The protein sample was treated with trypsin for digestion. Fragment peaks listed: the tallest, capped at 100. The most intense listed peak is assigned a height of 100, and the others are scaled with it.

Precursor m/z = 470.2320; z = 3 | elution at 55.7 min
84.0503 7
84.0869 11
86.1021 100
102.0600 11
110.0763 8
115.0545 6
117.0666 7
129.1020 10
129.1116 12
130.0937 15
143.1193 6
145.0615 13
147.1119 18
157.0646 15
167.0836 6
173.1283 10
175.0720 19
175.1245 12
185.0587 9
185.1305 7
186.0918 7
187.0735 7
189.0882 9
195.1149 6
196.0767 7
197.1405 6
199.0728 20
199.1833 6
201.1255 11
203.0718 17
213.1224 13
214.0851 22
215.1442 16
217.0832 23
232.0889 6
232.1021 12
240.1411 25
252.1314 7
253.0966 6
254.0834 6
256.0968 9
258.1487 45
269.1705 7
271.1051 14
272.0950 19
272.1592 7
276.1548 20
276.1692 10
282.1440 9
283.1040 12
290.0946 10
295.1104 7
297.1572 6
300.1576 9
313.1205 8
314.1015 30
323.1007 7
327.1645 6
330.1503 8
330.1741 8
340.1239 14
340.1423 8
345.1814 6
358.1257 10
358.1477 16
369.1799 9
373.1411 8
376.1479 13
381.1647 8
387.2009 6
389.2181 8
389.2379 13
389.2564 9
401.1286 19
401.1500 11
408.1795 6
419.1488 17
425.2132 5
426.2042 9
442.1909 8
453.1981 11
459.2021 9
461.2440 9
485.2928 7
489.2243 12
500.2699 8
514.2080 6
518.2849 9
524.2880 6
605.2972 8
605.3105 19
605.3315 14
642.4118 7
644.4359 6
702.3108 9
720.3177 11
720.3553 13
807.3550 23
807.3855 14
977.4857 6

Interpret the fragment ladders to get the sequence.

A precursor at m/z 470.2320 with charge 3+ means a neutral mass of 1407.674 Da.

The y-ion series, read from the C-terminus, with a start of 19.018 (water plus a proton):
y1 147.1119: +128.0941 = K
y2 276.1548: +129.0429 = E
y3 389.2379: +113.0831 = L/I
y4 518.2849: +129.0470 = E
y5 605.3105: +87.0256 = S
y6 720.3553: +115.0448 = D
y7 807.3855: +87.0302 = S
y9 977.4857: +170.1002 = a gap (could be A + V, or G + L/I, in either order)
Remainder from the last y ion to MH+: 431.20 = an unresolved gap

From the N-terminus, the b series, with one proton (1.007) as its origin:
b2 201.1255: +200.1182 = a gap (could be L/I + S, or T + V, in either order)
b3 258.1487: +57.0232 = G
b4 345.1814: +87.0327 = S
b6 489.2243: +144.0429 = a gap (could be G + S, in either order)

Across the two ladders, b 345.1814 to the complement of y 977.4857: 87.02 = S
Across the two ladders, b 489.2243 to the complement of y 977.4857: 57.02 = G
Across the two ladders, b 489.2243 to the complement of y 807.3855: 113.08 = L/I

So far the sequence reads <gap 200.1182>GSSGLSDSELEK, with masses in place of the unread parts. Mass does not tell L from I, so L stands for either.

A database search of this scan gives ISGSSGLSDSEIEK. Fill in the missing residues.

The gap of 200.1182 is IS, calculated 200.116.
The whole peptide comes to 1407.673 Da, against 1407.674 measured.

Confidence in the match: confident, 99%
Annotated peaks:
y1	147.1119
y2	276.1548
y3	389.2379
y4	518.2849
y5	605.3105
y6	720.3553
y7	807.3855
y9	977.4857
b2	201.1255
b3	258.1487
b4	345.1814
b6	489.2243
y1-H2O	129.1020
y4-H2O	500.2699
b4-H2O	327.1645
a2	173.1283